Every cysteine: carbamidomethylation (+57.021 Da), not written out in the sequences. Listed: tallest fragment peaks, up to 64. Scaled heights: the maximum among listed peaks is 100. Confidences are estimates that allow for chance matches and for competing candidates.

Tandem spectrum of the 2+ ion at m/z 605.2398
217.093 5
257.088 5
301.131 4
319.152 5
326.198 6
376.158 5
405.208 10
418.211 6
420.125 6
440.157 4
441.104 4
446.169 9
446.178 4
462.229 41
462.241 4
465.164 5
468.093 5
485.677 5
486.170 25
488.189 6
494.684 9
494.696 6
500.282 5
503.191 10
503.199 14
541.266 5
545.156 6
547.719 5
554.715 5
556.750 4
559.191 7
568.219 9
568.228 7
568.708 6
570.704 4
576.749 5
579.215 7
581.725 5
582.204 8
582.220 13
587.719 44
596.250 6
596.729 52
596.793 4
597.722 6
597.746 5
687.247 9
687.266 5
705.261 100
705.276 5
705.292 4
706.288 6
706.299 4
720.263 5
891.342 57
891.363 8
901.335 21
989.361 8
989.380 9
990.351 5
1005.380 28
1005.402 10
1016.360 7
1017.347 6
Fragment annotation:
405.208,y3
462.229,y4
705.261,y5
891.342,y6
446.169,y6 2+
1005.380,y7
503.191,y7 2+
687.247,y5-H2O
494.684,y7-NH3 2+
568.219,y8-NH3 2+
301.131,b3-H2O
488.189,b4-NH3
1017.347,b8-H2O
596.729,parent-NH3 2+
ID: GFNWY[Phospho]GTER, 99%
PTMs: phosphorylation on Y5 | Elemental formula: C52H69N14O18P | Matched intensity: 49% | Bond coverage: 5 of 8 | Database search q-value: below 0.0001 | Protein match: Chromodomain-helicase-DNA-binding protein 1-like (CHD1L, Q86WJ1) | Position in protein: 849-857

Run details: The material is from Homo sapiens. Experimental condition: strain: HEK293T; material: cell lysate; extract: TiO2 phosphopeptide enrichment. The enzyme used for digestion was trypsin.